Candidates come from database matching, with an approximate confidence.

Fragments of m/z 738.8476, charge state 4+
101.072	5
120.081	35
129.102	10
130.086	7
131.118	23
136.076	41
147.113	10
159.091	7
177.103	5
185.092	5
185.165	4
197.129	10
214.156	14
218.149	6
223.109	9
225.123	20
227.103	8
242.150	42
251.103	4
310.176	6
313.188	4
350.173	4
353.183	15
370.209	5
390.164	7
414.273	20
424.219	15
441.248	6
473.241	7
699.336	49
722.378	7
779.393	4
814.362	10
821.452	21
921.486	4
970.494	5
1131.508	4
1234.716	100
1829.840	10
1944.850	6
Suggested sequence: QIQALGFSYDWDREINTTDPEYYK
Estimated confidence: 0.90
Mass error: -0.0 ppm
Intensity explained: 62%
Bond coverage: 10 of 23
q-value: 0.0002
Source protein: Leucine--tRNA ligase (leuS, P36430)
Protein positions: 110-133
Measured neutral mass: 2951.361 Da
Residues the ladder does not order: Q1-I2, L5-Y9, W11-T18, P20-E21
Peak annotations:
- y1, 147.113
- y2, 310.176
- y3, 473.241
- y5, 699.336
- y5^2, 350.173
- y6, 814.362
- y14, 1829.840
- y15, 1944.850
- b2, 242.150
- b3, 370.209
- b4, 441.248
- y1-H2O, 129.102
- y1-NH3, 130.086
- b2-NH3, 225.123
- b3-NH3, 353.183
- b4-NH3, 424.219
- a1, 101.072
- a2, 214.156
- SY-CO internal, 223.109
- PE internal, 227.103
- SY internal, 251.103
- IQA internal, 313.188
- PEY internal, 390.164
- imm F, 120.081
- imm Y, 136.076
- imm W, 159.091

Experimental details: Organism of origin: Bacillus subtilis subsp. subtilis str. 168. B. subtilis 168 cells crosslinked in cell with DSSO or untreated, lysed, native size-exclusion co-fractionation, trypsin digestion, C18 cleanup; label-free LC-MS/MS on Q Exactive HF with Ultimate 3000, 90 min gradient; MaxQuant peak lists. Conditions of this sample: strain: 168. Digestion enzyme: trypsin.